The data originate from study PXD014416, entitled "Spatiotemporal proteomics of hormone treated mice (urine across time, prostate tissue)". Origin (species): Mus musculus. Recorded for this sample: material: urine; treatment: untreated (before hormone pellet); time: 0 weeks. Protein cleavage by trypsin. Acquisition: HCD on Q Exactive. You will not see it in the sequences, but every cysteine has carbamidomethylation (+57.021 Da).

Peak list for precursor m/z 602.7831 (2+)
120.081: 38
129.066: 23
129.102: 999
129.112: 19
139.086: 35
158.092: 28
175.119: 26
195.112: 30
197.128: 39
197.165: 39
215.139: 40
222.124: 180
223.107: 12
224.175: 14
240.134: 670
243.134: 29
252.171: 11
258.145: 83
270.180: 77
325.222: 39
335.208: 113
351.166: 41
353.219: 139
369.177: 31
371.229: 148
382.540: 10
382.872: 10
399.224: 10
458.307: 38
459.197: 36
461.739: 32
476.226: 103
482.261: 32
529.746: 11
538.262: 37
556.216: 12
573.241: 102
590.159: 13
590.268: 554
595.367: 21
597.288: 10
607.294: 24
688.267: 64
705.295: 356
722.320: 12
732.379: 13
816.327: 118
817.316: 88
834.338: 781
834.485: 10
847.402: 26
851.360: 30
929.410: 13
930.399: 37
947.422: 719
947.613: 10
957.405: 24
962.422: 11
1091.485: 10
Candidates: not identified